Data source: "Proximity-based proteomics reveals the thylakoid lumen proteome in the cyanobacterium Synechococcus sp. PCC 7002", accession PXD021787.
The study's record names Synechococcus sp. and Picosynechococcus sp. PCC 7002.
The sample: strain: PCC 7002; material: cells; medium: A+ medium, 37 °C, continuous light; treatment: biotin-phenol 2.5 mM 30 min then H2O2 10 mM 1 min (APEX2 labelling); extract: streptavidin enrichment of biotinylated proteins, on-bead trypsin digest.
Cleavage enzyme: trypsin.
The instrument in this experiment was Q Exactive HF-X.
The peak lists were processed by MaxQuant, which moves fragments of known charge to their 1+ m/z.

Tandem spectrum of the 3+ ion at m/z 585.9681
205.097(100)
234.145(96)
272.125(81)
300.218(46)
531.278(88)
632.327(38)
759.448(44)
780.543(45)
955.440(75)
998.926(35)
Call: FGIGDVLVDHATPAESK
Certainty: 0.90
Chemical formula: C78H122N20O26 | Calculated mass: 1754.8839 Da | Intensity explained: 74% | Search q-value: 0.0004 | Protein: 1-deoxy-D-xylulose-5-phosphate synthase (dxs, B1XKC5) | Protein positions: 592-608 | Measured neutral mass: 1754.882 Da | Order not fixed by the main ion series: F1-G2, I3-V8, D9-A11, P13-E15, S16-K17
What each peak is: 205.10 b2, 234.15 y2, 531.28 y5, 272.13 internal GDV, 955.44 y9, 632.33 y6